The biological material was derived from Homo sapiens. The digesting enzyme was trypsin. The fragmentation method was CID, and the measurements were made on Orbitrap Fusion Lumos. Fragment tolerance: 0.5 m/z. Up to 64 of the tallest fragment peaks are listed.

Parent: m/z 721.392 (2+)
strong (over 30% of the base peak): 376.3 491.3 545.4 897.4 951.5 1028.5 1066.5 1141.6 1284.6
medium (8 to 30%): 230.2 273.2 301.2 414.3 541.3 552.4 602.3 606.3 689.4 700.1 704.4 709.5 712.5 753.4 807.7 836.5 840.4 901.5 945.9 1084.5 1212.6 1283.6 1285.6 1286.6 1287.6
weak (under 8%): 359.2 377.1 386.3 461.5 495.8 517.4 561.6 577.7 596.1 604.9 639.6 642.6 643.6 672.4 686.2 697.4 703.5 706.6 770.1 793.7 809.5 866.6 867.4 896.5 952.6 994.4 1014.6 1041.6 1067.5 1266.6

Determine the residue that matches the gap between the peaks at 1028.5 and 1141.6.
Taking the difference yields 113.1, in agreement with leucine or isoleucine (L/I), residue mass 113.1.

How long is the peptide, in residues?
9 residues in total.

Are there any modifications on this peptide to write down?
Yes. Reportable: a TMT 6/10/11-plex tag on the N-terminus and a TMT 6/10/11-plex tag on K9.

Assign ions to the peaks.
376.3: y1
491.3: y2
606.3: y3
753.4: y4
840.4: y5
897.4: y6
1028.5: y7
1141.6: y8
301.2: b1
414.3: b2
545.4: b3
602.3: b4
689.4: b5
836.5: b6
951.5: b7
1066.5: b8
359.2: y1-NH3
672.4: b5-NH3
273.2: a1
386.3: a2
517.4: a3
712.5: prec-H2O++
377.1: y1 isotope
952.6: b7 isotope
1067.5: b8 isotope

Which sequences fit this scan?
[TMT6plex]-ALMGSFDDK[TMT6plex]
Probability: 0.99
Other possibilities: nothing close

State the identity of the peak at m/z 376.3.
The ion y1 gives the peak at m/z 376.3; it corresponds to the last residue (K), charge 1+.

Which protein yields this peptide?
Nuclear receptor corepressor 1 (NCOR1, O75376), residues 2270 to 2278.

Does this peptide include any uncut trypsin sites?
Count: 0.